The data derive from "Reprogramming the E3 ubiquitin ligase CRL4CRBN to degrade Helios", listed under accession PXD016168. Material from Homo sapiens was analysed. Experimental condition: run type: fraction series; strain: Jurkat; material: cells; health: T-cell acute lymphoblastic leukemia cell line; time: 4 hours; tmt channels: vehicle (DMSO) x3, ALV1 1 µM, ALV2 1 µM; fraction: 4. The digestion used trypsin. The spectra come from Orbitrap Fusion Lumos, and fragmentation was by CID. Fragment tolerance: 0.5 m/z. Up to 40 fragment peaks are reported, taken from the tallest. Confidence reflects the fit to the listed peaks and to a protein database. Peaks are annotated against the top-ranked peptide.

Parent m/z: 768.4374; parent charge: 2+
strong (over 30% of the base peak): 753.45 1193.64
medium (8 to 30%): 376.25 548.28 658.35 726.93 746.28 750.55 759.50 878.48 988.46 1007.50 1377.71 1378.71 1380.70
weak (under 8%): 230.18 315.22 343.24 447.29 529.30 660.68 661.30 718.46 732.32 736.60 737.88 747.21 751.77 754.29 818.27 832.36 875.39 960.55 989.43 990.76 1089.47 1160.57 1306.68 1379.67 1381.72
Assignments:
1193.64: y8
878.48: y6
658.35: b3
548.28: y3
988.46: b6
1007.50: y7
759.50: parent-H2O^2
376.25: y1
343.24: b1
718.46: y5
661.30: y4
447.29: y2
1089.47: b7
1160.57: b8
315.22: a1
529.30: b2
818.27: b4
875.39: b5
960.55: a6
Likeliest peptide: [TMT6plex]-IWEC[Carbamidomethyl]GITAK[TMT6plex]
Posterior probability: 0.99
Molecular formula: C64[13C]8H116N14[15N]2O18S | Precursor error: +1.2 ppm | Intensity explained: 43% | Backbone bonds with an ion: 8 of 8 | Termini: one end was not made by the enzyme | Residues whose order the peaks leave open: none